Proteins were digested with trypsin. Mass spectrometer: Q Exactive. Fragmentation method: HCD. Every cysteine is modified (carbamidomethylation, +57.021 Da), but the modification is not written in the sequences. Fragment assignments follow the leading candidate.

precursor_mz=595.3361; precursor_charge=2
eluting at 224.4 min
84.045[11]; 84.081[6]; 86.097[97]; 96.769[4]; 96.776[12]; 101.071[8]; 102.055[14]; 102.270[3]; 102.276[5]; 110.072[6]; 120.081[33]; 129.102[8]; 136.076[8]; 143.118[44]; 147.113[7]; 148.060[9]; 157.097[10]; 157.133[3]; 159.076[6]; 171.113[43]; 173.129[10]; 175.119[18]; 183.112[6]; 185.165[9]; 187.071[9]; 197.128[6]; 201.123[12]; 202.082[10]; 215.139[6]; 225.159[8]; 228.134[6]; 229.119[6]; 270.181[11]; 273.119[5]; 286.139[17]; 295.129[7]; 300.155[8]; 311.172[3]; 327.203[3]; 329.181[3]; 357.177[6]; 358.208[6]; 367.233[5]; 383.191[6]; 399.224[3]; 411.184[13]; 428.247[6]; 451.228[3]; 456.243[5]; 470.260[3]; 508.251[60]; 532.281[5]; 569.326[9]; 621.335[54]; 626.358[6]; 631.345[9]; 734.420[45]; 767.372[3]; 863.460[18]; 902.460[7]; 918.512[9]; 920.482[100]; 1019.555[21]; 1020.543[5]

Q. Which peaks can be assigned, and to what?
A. y8 at 920.482, L/I immonium at 86.097, y4 at 508.251, y5 at 621.335, y6 at 734.420, a2 at 143.118, b2 at 171.113, F immonium at 120.081, y9 at 1019.555, y7 at 863.460, internal-VGE at 286.139, E immonium at 102.055, E-H2O immonium at 84.045, b3 at 270.181, internal-VG at 157.097, y1 at 148.060, internal-GE at 187.071, b6 at 569.326, internal-VG-CO at 129.102, internal-GEI at 300.155, y2 at 295.129, a5 at 428.247, internal-GE-CO at 159.076, b5 at 456.243, y3 at 451.228, b4 at 327.203, internal-LVGE at 399.224, y5²⁺ at 311.172

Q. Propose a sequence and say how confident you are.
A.
1. GLVGEILGRFE (confidence 99%)